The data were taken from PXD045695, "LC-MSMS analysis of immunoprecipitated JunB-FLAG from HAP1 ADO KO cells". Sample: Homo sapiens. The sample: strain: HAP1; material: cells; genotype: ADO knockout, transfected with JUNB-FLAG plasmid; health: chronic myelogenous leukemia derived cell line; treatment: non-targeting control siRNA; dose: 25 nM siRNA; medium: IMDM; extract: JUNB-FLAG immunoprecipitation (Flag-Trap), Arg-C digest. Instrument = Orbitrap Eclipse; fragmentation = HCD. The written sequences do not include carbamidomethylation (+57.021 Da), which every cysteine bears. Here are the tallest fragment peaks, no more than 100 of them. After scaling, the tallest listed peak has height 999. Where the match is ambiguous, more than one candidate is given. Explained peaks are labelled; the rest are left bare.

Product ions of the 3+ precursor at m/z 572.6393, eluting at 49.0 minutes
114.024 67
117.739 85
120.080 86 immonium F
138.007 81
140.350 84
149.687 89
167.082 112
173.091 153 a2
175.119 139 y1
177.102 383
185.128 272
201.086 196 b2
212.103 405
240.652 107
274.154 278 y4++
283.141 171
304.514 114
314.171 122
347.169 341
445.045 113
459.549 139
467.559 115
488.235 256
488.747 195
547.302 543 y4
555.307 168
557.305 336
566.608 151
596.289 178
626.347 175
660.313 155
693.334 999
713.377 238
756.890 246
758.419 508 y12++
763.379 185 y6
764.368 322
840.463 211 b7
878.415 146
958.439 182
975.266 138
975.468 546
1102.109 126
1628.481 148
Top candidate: AEQLRLELSEPQFR
Estimated probability: 0.90
PTMs: none; Chemical formula: C75H122N22O24; Precursor error: -2.4 ppm; Intensity explained: 23%; Bond coverage: 5 of 13; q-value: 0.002; Species: Homo sapiens; Precursor neutral mass: 1714.896 Da
Probably co-isolated: ALLEAGALPNAPNSYGR (3+, m/z 571.97): b2 = 185.128 | y6 = 693.334 | y7 = 764.368 | y8 = 878.415 | y9 = 975.468